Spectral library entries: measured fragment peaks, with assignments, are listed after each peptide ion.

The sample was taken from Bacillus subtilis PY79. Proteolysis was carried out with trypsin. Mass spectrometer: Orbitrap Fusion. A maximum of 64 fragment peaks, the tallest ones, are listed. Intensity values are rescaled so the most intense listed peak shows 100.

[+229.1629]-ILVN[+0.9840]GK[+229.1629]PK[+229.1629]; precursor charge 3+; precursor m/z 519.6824
110.072/3 | 120.081/1 |
159.134/1 | 175.119/1 |
176.160/3 | 178.231/3 |
188.160/2 | 230.171/19 [intact tag] |
248.181/7 | 259.267/57 |
315.260/7 [a1+] | 343.255/7 [b1+] |
376.277/4 [y1+] | 432.294/1 |
456.340/6 [b2+] | 473.330/14 [y2+] |
555.409/3 [b3+] | 670.435/12 [b4+] |
729.479/7 | 742.467/1 |
744.483/2 | 827.488/1 |
829.568/3 | 844.505/2 |
887.610/34 [y4+] | 926.584/4 |
944.577/2 | 974.601/6 |
1002.637/7 [y5+] | 1037.640/3 |
1056.657/4 | 1056.720/3 [a6+] |
1084.718/5 [b6+] | 1101.704/6 [y6+] |
1169.741/2 | 1199.779/3 |
1214.782/14 [y7+] | 1223.752/1 |
1224.755/2 | 1240.783/7 |
1242.778/10 | 1327.875/6 |
1381.891/5 | 1398.907/52 |
1427.918/1 | 1557.038/100 [precursor+]
Estimated probability: 99%

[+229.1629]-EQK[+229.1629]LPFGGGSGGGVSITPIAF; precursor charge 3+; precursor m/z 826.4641
110.072/13 | 120.081/8 [Imm-F] |
136.076/9 | 159.092/5 |
166.087/4 [y1+] | 173.129/4 |
176.160/4 | 178.231/6 |
183.150/26 [internal LP-CO] | 188.160/3 |
211.145/16 [internal LP] | 230.171/33 [intact tag] |
237.124/4 [y2+] | 248.182/53 |
259.268/92 | 282.182/6 [internal PIA] |
315.261/4 | 343.256/3 |
359.215/4 [b1+] | 376.277/20 |
447.262/3 [y4+] | 465.315/3 |
489.362/5 | 513.335/5 |
588.431/3 | 605.353/5 |
633.415/3 | 799.487/3 |
815.459/3 | 844.532/12 [b3+] |
929.622/4 [a4+] | 957.616/31 [b4+] |
992.503/3 | 1054.668/3 [b5+] |
1173.748/7 [a6+] | 1201.740/14 [b6+] |
1258.760/8 [b7+] | 1260.668/3 |
1315.786/6 [b8+] | 1372.801/11 [b9+] |
1388.729/4 | 1431.843/6 [a10+] |
1459.837/13 [b10+] | 1516.857/11 [b11+] |
1535.795/6 | 1545.204/3 |
1545.885/4 [a12+] | 1573.880/26 [b12+] |
1602.906/13 [a13+] | 1612.892/3 [b13-H2O+] |
1630.904/100 [b13+] | 1648.881/4 |
1701.975/32 [a14+] | 1728.967/5 |
1729.970/29 [b14+] | 1773.015/4 |
1777.921/7 | 1789.006/10 [a15+] |
1797.989/6 | 1798.992/41 [b15-H2O+] |
1817.002/39 [b15+] | 1901.081/5 |
1977.022/3 | 2013.122/6 [b17-H2O+]
Estimated probability: 99%